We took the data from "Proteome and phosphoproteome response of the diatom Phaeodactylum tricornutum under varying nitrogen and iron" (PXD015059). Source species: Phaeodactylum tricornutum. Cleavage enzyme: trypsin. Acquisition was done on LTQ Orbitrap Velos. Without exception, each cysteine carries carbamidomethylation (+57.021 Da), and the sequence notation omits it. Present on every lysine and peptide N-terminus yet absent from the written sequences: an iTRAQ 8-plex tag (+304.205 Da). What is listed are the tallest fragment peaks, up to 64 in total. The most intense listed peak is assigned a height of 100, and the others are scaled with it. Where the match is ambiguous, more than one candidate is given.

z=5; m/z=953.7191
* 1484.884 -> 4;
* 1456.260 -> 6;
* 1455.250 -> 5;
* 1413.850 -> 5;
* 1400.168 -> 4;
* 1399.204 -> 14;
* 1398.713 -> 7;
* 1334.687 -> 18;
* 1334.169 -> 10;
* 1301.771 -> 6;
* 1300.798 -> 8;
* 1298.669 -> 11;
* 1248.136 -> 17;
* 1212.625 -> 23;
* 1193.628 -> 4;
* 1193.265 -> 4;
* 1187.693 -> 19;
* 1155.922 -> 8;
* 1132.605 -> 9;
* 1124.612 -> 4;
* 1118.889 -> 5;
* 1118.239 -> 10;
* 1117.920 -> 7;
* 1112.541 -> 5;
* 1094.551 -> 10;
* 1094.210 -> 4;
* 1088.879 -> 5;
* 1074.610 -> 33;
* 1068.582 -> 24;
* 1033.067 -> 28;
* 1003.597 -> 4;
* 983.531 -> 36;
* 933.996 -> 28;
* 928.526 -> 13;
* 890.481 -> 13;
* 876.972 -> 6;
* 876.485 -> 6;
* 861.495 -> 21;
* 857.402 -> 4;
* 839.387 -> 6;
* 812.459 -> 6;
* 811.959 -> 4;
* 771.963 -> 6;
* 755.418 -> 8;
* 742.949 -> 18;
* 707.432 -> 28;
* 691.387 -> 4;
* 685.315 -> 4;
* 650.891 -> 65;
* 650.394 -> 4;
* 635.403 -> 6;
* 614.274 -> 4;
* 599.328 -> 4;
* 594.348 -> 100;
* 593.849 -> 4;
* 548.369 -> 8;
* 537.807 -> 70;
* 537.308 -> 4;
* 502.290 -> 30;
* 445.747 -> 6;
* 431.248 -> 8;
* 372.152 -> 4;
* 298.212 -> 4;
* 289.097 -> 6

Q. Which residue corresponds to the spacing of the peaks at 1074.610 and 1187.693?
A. The observed gap, 113.083, agrees with the residue mass of leucine or isoleucine (L/I), 113.084.

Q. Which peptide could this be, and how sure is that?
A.
1. ASALENIAILLAGANELEATACQAVVDELQALHAQPESPK, probability 0.99

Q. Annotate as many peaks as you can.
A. 289.097: int(CQ); 298.212: int(IAI); 372.152: int(GANE); 431.248: y(5)(2+); 548.369: y(2); 599.328: y(8)(2+); 635.403: y(3); 691.387: y(10)(2+); 755.418: y(11)(2+); 811.959: y(12)(2+); 812.459: y(12)(2+) iso1; 861.495: y(5); 876.485: y(13)(2+); 890.481: b(6); 933.996: y(14)(2+); 983.531: y(15)(2+); 1033.067: y(16)(2+); 1068.582: y(17)(2+); 1074.610: b(8); 1094.210: y(28)(3+); 1094.551: y(28)(3+) iso1; 1132.605: y(18)(2+); 1187.693: b(9); 1193.265: y(31)(3+); 1212.625: y(19)(2+); 1248.136: y(20)(2+); 1298.669: y(21)(2+); 1300.798: b(10); 1334.169: y(22)(2+); 1398.713: y(23)(2+); 1399.204: y(23)(2+) iso1; 1413.850: b(11); 1455.250: y(24)(2+); 1484.884: b(12)

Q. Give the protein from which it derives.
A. Uncharacterized protein (PTTT1_LOCUS22169, A0A8J9X2B5), residues 196 to 235.

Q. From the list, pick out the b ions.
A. b6, b8, b9, b10, b11 and b12.

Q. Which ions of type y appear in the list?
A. y2, y3, y5, y8, y10, y11, y12, y13, y14, y15, y16, y17, y18, y19, y20, y21, y22, y23, y24, y28 and y31.